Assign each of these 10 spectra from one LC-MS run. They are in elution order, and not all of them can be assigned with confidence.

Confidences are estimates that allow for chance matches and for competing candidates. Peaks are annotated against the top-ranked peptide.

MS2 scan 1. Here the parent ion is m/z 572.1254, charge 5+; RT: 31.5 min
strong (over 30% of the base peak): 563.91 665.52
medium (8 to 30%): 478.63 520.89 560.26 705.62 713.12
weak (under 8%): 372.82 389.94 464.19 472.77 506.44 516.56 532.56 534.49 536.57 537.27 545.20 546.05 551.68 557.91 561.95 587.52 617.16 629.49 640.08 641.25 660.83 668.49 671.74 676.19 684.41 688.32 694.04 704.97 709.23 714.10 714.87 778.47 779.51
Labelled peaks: none made
Interpretation: unknown

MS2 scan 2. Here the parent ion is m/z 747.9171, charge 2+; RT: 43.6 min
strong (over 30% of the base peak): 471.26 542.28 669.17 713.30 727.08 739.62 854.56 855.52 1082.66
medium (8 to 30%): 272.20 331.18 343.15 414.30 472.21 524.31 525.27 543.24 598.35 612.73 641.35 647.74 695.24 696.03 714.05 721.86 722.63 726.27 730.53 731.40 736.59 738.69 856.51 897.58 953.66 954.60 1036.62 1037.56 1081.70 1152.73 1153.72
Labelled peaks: y3 at 331.18, y8 at 854.56, y9 at 953.66, y11 at 1081.70, y12 at 1152.73, y14++ at 669.17, b2 at 272.20, b3 at 343.15, b4 at 414.30, b5 at 471.26, b6 at 542.28, b7 at 641.35, b11 at 1036.62, b6-H2O at 524.31, b5 M+1 at 472.21, b6 M+1 at 543.24
Interpretation: [+43.0058]-DLAAGAVPANLKPSK
Confidence in the match: 85%
Not ruled out: something unlisted (15%)
Organism: Mus musculus; Order not shown by the fragments: P8-L11, P13-K15

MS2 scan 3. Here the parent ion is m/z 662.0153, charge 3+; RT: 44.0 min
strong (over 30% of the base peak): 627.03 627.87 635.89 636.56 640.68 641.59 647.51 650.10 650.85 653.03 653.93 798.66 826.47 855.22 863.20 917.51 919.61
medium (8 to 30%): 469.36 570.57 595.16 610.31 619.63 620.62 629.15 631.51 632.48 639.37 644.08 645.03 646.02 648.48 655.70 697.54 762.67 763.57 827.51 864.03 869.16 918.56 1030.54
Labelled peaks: y5 at 610.31, y6 at 697.54, y7 at 826.47, b5 at 639.37, b7 at 917.51, b8 at 1030.54, b14++ at 863.20, b15++ at 919.61, y7 M+1 at 827.51, b7 M+1 at 918.56
Interpretation: [+43.0058]-LRPQTYDLQESNVHLK
Confidence in the match: 80%
Not ruled out: something unlisted (20%)

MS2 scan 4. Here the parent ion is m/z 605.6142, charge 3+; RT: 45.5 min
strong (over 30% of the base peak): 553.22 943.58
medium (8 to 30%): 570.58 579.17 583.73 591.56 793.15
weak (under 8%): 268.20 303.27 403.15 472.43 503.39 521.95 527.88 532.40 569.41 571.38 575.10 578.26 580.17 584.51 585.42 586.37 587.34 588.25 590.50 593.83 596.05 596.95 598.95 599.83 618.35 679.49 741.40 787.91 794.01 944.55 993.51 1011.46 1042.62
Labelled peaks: none made
Interpretation: unidentified

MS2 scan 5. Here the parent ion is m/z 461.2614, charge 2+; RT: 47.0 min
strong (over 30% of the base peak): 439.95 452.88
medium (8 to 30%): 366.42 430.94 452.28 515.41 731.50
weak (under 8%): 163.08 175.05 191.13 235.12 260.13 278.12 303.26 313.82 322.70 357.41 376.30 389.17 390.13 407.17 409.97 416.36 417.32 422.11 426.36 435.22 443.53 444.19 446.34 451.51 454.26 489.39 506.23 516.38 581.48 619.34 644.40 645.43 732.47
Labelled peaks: y1 at 175.05, y2 at 303.26, y3 at 416.36, y4 at 515.41, y5 at 644.40, y6 at 731.50, y6++ at 366.42, b1 at 191.13, b3 at 407.17, b4 at 506.23, b3-H2O at 389.17, a1 at 163.08, p-H2O++ at 452.28, y3 M+1 at 417.32, y4 M+1 at 516.38, y5 M+1 at 645.43, y6 M+1 at 732.47
Interpretation: [+43.0058]-FSEVLKR
Confidence in the match: 85%
Not ruled out: something unlisted (15%)
Organism: Mus musculus; Order not shown by the fragments: none

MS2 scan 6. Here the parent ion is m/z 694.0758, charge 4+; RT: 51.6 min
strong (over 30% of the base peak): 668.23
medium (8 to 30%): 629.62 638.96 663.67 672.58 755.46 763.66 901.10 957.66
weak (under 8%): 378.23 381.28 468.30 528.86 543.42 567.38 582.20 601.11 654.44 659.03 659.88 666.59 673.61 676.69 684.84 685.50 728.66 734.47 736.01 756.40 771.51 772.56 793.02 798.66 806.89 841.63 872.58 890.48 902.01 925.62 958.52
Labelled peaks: y3 at 381.28, y4 at 468.30, y5 at 567.38, y6 at 654.44, y7 at 755.46, y7++ at 378.23, y9 at 925.62, y10++ at 543.42, y7 M+1 at 756.40
Interpretation: [+57.0215]-ADQELMTYSHDNIIC[+57.0215]GITSVSFSK
Confidence in the match: 15%
Not ruled out: ADQELMTYSH[+57.0215]DNIIC[+57.0215]GITSVSFSK (10%); ADQELM[+57.0215]TYSHDNIIC[+57.0215]GITSVSFSK (10%); something unlisted (65%)
The site of the modification is ambiguous.

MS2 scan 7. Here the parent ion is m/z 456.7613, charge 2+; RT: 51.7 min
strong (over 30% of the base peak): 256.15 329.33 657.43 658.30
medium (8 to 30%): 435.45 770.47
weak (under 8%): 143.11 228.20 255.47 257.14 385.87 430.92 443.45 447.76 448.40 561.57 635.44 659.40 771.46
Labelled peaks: y6 at 657.43, y6++ at 329.33, y7 at 770.47, y7++ at 385.87, b1 at 143.11, b2 at 256.15, a2 at 228.20, y6 M+1 at 658.30, y7 M+1 at 771.46
Interpretation: [+43.0058]-VIPELNGK
Confidence in the match: 40%
Not ruled out: something unlisted (60%)

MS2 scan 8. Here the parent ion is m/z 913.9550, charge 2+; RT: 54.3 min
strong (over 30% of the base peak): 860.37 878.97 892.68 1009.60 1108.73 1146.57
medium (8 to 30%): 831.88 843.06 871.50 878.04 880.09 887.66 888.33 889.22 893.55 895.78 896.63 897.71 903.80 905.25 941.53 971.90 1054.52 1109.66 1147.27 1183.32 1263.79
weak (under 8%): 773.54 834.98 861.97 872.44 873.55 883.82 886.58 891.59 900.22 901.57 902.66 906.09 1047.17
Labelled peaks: none made
Interpretation: none found

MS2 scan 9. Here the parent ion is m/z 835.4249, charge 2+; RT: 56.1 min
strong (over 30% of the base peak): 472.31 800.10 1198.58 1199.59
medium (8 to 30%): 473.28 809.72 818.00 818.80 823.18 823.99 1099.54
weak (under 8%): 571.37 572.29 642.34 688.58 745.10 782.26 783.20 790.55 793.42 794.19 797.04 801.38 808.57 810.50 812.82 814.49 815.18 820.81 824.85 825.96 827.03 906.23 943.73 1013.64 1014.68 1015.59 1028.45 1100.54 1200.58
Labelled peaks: y4 at 472.31, y5 at 571.37, y6 at 642.34, b10 at 1028.45, b11 at 1099.54, b12 at 1198.58, y4 M+1 at 473.28, b11 M+1 at 1100.54, b12 M+1 at 1199.59
Interpretation: [+43.0058]-LIASVADDEAAVPNNK
Confidence in the match: 40%
Not ruled out: something unlisted (60%)

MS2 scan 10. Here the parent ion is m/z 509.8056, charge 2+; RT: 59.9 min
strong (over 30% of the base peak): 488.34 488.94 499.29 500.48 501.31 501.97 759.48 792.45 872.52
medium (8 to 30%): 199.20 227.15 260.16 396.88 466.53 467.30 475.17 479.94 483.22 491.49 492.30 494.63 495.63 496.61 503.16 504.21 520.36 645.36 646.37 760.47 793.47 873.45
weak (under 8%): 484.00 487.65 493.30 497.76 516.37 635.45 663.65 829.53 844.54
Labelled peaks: y2 at 260.16, y4 at 520.36, y5 at 635.45, b4 at 499.29, b5 at 646.37, b6 at 759.48, b7 at 872.52, a7 at 844.54, p-H2O++ at 500.48, b6 M+1 at 760.47, b7 M+1 at 873.45
Interpretation: [+43.0058]-ALRDFLLK
Confidence in the match: 70%
Not ruled out: something unlisted (30%)

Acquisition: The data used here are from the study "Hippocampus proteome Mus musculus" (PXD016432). This sample is of Mus musculus origin. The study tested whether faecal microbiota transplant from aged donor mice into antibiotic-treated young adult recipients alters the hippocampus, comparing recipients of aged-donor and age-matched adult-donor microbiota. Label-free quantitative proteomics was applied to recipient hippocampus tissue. Digested with trypsin. MS instrument: Orbitrap Fusion ETD | fragmentation: CID. The fragment scans are low resolution (about ±0.5 m/z).